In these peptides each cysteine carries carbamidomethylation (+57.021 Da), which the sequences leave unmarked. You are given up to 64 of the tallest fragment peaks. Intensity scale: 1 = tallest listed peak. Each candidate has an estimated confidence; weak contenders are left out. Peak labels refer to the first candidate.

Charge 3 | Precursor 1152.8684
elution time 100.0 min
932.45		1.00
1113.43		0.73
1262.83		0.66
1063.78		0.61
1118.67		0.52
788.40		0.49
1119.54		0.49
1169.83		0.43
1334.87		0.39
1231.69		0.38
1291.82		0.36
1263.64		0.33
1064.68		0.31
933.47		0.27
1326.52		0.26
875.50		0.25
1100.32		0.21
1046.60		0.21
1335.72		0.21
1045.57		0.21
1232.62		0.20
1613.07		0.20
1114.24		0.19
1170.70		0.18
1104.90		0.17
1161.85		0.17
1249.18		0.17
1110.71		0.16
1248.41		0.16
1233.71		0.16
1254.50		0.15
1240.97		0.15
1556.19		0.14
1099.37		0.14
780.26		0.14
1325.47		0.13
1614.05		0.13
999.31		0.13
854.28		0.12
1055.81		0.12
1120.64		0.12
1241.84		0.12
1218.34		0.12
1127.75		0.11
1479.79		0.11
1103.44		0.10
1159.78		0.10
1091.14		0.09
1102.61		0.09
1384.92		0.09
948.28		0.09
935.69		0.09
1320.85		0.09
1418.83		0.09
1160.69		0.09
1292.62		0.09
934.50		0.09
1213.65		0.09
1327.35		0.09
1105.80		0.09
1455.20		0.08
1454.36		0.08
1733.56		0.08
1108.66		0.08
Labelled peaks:
y8: 788.40
y9 +S: 875.50
y10 +G: 932.45
y11 +W: 1118.67
y12 +L: 1231.69
b9: 1045.57
b10 +G: 1102.61
b19++: 1063.78
b20++ +V: 1113.43
b21++ +L: 1169.83
b22++ +W: 1262.83
b24++ +GS: 1334.87
b26++ +PA: 1418.83
b27++ +A: 1454.36
b30++ +SDD: 1613.07
y12-H2O: 1213.65
b21+++ or b15++: 780.26
y10 iso1: 933.47
y12 iso1: 1232.62
Putative peptide: DTDRFSSHVGGTLGQFYQEVLWGSPAASDDGR as its M+1 isotope - tentative; alternatively DTDRFSSHVGGTLGQ[+0.9840]FYQEVLWGSPAASDDGR - speculative
Either deamidation, or the instrument picked a heavier isotope.

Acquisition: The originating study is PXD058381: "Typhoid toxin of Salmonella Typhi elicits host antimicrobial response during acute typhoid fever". Organism of origin: Homo sapiens. Plasma immunodepleted of 14 abundant proteins (MARS-14), acetone precipitated, S-Trap trypsin digestion; nanoLC (125 min gradient, C18) on Orbitrap Elite, label-free quantification with MaxQuant. Conditions of this sample: material: blood plasma, immunodepleted of 14 abundant proteins. The proteins were cleaved with trypsin. Recorded with CID fragmentation (instrument: LTQ Orbitrap Elite). Fragment tolerance: 0.5 m/z.